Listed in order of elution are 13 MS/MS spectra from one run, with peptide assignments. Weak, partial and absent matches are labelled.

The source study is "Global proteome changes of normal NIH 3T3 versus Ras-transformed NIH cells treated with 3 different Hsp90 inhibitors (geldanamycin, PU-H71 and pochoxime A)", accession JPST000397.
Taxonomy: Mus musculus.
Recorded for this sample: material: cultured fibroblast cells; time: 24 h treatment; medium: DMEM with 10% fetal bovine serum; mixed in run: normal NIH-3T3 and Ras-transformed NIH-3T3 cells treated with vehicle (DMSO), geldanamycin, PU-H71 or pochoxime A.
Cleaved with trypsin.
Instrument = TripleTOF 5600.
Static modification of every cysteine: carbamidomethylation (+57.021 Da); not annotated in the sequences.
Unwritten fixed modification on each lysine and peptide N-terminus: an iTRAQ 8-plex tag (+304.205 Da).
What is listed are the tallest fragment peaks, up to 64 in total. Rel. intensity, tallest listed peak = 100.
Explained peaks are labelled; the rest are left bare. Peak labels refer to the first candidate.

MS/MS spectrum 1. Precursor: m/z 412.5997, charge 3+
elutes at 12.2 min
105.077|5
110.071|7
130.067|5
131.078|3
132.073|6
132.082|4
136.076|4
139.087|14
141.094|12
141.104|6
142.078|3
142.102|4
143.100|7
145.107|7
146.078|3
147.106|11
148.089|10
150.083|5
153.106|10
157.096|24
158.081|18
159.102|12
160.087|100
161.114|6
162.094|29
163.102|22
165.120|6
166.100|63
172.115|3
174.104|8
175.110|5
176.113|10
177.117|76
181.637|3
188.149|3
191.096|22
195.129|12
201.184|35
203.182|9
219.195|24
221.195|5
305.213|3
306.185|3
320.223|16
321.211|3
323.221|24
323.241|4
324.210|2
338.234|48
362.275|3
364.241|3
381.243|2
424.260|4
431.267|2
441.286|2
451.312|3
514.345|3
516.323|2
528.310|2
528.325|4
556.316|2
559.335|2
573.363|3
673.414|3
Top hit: no peptide assigned

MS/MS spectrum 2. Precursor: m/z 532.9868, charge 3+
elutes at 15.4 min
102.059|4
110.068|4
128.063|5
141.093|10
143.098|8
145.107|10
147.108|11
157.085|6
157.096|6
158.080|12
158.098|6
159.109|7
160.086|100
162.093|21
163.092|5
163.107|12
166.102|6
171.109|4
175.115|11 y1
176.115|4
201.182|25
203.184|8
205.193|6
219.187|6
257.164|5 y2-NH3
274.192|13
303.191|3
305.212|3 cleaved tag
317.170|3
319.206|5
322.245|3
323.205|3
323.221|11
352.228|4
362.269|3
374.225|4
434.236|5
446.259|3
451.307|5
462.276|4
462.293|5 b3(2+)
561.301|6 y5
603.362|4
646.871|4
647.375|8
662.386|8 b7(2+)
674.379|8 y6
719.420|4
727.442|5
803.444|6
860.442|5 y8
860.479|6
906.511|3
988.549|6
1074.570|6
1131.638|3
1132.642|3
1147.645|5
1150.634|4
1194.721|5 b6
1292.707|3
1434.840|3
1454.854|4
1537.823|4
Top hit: KGEITGEVR
How sure: 0.45
Alternatives: KGELTGEVR (confidence 0.45)
Mass alone cannot separate the I and L versions.

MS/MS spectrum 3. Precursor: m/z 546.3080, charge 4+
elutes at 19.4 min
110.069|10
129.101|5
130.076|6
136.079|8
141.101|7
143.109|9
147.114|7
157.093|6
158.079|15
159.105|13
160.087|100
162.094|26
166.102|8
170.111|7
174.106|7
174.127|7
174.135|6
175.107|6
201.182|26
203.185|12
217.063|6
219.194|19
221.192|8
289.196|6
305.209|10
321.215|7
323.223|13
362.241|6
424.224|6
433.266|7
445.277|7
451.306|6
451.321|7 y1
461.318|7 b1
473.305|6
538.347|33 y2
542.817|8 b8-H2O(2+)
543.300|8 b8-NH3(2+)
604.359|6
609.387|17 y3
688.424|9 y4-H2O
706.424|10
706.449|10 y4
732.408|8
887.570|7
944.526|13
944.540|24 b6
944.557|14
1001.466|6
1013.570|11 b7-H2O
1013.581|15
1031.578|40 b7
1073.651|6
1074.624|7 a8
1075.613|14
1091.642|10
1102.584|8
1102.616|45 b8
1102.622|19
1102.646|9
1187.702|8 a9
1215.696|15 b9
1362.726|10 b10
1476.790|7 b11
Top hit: RPISADSAIM[+15.9949]NPASK
How sure: 0.99
Alternatives: -
Mass error: -0.4 ppm

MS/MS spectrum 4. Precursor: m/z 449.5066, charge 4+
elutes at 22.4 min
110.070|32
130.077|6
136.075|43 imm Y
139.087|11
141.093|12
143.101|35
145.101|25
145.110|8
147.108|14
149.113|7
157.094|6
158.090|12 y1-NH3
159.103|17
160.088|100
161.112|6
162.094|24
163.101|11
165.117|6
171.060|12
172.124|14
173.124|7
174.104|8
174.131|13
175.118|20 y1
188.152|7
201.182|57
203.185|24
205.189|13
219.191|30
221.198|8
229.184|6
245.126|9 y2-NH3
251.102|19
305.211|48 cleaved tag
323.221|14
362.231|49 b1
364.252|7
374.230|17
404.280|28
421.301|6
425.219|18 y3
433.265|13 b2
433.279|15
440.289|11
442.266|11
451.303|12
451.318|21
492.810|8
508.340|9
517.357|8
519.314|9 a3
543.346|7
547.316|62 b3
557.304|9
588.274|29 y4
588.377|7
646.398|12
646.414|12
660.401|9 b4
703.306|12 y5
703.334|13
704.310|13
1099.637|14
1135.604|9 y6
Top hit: GANLKDYYSR
How sure: 0.90
Alternatives: -
Mass error: +4.9 ppm

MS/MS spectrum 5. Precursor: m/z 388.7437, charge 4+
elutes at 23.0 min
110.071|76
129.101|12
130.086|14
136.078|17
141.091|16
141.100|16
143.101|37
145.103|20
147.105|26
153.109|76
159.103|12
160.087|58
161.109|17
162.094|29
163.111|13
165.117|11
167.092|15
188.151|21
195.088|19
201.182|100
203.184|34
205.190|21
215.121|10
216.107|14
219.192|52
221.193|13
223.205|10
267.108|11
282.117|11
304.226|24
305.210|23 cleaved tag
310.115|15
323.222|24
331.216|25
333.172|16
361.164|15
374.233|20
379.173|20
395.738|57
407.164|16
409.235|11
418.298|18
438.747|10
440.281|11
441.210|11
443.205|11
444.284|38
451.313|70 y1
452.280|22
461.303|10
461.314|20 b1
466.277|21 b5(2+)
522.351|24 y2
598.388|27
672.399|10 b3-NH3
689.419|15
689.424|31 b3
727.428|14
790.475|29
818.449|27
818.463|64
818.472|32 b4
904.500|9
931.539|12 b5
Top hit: RVEELVAK
How sure: 0.90
Alternatives: -
Mass error: -9.6 ppm

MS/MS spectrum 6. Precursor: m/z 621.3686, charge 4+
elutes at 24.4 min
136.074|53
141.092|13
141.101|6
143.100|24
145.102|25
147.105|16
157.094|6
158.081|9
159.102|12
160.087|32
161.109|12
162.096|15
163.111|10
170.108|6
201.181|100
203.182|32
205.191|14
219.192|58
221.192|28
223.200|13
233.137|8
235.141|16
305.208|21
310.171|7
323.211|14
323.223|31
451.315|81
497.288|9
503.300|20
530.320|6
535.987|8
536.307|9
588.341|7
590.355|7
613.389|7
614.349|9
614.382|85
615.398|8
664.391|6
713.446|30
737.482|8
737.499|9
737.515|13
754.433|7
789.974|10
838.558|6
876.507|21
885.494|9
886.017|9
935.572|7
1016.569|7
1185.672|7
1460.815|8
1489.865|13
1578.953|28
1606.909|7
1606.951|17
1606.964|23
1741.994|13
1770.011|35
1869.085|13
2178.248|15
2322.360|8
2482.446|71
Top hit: no confident match

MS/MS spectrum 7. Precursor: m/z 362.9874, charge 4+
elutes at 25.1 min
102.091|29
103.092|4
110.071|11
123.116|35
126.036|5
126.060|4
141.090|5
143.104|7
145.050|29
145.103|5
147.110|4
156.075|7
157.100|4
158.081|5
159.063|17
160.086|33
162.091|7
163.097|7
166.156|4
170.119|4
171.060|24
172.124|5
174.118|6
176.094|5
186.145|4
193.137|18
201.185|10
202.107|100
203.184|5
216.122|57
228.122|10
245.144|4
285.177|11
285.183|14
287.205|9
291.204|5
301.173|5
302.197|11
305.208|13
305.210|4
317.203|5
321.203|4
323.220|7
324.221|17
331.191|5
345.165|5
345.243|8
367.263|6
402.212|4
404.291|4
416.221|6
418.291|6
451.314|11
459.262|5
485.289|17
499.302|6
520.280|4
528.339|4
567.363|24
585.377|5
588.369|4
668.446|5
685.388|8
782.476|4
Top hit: no confident match

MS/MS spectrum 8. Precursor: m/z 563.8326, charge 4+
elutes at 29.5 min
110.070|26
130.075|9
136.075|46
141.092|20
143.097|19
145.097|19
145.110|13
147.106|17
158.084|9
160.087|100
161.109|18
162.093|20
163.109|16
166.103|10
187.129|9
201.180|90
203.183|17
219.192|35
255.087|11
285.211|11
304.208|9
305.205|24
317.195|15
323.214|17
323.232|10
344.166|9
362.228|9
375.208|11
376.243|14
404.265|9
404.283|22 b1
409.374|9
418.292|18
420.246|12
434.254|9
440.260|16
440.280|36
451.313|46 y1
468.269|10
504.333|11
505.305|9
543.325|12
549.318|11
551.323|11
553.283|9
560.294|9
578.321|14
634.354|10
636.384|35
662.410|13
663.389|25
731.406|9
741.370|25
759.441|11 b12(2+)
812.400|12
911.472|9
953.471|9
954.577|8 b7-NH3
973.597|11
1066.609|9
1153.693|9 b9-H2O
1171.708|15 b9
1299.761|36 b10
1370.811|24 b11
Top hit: VVTRGPGLSQAFVGQK
How sure: 0.35
Alternatives: -

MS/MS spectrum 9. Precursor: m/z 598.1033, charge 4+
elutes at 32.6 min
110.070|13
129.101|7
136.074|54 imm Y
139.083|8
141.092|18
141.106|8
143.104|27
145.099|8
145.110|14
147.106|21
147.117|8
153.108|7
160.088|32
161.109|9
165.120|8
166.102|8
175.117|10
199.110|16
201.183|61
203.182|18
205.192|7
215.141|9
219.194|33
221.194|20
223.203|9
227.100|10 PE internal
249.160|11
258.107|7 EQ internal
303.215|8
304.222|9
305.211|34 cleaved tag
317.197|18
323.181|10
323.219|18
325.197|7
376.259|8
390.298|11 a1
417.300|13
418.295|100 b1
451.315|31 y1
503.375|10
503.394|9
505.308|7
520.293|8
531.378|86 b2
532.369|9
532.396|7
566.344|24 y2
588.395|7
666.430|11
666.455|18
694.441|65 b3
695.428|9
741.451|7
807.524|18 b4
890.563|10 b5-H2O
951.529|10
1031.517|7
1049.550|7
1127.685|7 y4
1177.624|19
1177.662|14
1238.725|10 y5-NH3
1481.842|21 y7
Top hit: ILYLTPEQEKDK
How sure: 0.99
Alternatives: -
Mass error: -8.0 ppm

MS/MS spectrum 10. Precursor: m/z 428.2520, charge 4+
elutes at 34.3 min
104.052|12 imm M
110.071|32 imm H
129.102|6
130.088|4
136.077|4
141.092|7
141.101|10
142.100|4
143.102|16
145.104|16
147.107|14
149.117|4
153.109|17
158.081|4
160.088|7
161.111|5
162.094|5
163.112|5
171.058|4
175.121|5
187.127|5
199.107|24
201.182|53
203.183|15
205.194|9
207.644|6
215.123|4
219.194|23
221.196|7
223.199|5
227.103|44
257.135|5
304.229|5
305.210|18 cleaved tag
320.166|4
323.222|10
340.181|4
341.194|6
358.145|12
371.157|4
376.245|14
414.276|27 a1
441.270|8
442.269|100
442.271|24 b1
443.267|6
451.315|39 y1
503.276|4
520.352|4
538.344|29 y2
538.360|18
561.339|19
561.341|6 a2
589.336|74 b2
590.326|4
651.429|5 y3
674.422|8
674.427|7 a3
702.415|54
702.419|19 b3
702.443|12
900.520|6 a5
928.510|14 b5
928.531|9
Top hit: HFLPEMLSK
How sure: 0.99
Alternatives: -
Mass error: -0.4 ppm

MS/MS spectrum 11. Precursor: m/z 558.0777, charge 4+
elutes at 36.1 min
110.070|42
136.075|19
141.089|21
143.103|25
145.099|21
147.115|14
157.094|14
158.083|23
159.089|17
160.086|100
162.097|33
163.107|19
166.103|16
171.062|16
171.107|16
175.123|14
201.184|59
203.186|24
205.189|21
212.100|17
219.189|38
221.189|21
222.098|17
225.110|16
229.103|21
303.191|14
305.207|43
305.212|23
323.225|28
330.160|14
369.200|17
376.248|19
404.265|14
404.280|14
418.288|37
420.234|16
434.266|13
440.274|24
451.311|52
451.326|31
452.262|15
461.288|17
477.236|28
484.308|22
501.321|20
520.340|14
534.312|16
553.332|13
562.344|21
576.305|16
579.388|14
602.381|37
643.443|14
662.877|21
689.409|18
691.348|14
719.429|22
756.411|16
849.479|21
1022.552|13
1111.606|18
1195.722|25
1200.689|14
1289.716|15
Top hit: unassigned

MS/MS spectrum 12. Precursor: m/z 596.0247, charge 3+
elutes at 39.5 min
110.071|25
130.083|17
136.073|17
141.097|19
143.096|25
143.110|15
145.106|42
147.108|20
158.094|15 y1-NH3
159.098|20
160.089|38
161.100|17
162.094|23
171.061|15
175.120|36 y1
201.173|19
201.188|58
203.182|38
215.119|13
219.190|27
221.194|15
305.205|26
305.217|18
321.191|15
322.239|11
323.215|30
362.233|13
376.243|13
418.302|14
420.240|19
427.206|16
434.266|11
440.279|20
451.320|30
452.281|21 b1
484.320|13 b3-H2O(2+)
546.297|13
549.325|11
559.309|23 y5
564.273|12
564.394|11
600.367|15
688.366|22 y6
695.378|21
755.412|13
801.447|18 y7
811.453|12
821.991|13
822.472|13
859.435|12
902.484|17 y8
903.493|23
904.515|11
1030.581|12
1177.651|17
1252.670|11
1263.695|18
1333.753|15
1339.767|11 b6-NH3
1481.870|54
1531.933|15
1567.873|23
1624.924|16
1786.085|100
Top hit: FKTIEEVVGR
How sure: 0.90
Alternatives: -
Mass error: -4.9 ppm

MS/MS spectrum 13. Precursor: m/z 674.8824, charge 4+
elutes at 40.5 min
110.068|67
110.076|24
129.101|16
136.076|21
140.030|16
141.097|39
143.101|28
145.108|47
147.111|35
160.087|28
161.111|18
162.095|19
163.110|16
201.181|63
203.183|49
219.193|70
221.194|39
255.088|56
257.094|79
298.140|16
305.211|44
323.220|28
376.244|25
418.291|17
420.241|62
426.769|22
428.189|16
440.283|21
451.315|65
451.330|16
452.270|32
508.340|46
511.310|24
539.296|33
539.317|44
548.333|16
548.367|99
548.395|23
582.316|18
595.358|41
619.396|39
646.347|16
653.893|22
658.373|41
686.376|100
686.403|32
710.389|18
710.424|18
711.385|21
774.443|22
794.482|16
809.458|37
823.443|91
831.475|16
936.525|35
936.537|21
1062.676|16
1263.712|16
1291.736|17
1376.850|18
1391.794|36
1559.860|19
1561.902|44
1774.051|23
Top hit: unassigned